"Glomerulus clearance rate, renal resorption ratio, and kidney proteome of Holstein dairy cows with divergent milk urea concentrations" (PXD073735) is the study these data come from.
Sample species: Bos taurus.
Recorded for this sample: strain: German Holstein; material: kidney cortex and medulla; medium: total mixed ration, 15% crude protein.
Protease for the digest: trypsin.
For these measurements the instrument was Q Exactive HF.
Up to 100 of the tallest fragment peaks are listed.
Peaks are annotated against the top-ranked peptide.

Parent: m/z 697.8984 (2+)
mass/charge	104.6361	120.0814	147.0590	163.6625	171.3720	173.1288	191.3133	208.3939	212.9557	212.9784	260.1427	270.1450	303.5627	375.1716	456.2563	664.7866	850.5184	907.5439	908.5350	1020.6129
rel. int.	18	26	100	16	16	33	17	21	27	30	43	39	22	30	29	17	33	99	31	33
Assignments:
- 456.26: y4
- 850.52: y8
- 907.54: y9 +G
- 1020.61: y10 +L
- 375.17: b3 +SLC[Propionamide]
- 173.13: a2
Match: SLC[Propionamide]LGPALIHTAK
Estimated confidence: fairly confident
Modified residues: propionamide on C3
Molecular formula: C62H107N17O17S
Error: +5.1 ppm
Measured neutral mass: 1393.782 Da
Stretches of unproven order: S1-C3, P6-I9, H10-K13